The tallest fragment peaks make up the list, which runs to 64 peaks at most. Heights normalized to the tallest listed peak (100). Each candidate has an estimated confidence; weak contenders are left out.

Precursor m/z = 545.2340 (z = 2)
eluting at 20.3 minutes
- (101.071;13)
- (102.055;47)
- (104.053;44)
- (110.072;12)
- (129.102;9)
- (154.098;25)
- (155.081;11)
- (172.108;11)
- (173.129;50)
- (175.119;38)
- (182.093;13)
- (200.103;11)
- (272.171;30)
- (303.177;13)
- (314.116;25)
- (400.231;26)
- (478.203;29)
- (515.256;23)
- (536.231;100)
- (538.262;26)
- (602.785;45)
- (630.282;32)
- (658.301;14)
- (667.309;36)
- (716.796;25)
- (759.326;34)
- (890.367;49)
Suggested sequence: QAMEDDQPR [0.99]
PTMs: none
Explained intensity: 63%
Cleavages seen: 7 of 8
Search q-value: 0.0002
Order not shown by the fragments: Q1-A2
Identified fragments:
ion	m/z
a_1	101.071
immonium E	102.055
immonium M	104.053
a_2	172.108
y_1	175.119
b_2-H2O	182.093
b_2	200.103
y_2	272.171
b_3-NH3	314.116
y_3	400.231
y_4	515.256
parent-H2O++	536.231
y_5	630.282
y_6	759.326
y_7	890.367

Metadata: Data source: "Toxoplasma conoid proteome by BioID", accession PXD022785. Sample organism: Toxoplasma gondii RH. Sample conditions: strain: RH Δku80 TATi; material: tachyzoites; treatment: biotin; dose: 150 µM; time: 24 h; medium: ED1 medium in human foreskin fibroblasts; extract: streptavidin pulldown. The protease here was trypsin. The experiment used Q Exactive as its mass spectrometer.